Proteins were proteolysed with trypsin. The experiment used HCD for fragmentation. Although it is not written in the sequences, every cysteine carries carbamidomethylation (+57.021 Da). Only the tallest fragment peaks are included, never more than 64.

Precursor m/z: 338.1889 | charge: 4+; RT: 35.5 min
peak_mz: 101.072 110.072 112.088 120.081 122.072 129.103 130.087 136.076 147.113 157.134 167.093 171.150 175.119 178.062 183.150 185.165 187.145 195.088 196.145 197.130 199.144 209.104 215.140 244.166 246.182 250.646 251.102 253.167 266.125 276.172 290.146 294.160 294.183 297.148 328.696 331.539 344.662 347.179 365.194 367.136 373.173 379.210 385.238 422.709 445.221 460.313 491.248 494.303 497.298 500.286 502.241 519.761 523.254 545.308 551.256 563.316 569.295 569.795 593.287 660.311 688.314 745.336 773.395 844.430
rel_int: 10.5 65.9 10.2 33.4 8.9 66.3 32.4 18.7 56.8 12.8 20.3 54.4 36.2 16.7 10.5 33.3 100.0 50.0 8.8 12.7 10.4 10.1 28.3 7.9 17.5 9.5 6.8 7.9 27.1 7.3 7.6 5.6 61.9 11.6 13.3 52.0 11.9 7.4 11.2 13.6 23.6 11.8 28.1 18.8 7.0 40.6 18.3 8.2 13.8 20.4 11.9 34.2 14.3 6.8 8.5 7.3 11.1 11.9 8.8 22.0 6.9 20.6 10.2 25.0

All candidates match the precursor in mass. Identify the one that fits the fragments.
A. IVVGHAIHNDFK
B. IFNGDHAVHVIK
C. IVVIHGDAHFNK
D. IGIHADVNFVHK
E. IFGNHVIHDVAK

The answer is IVVGHAIHNDFK, option A.

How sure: 99%
Interpreted peaks:
m/z 147.113: y1
m/z 294.183: y2
m/z 523.254: y4
m/z 660.311: y5
m/z 773.395: y6
m/z 844.430: y7
m/z 491.248: y8(2+)
m/z 519.761: y9(2+)
m/z 569.295: y10(2+)
m/z 129.103: y1-H2O
m/z 130.087: y1-NH3
m/z 276.172: y2-H2O
m/z 185.165: a2
m/z 266.125: internal GHA
m/z 365.194: internal IHN
m/z 367.136: internal HND
m/z 379.210: internal GHAI
m/z 110.072: immonium H
m/z 120.081: immonium F
m/z 569.795: y10(2+)+i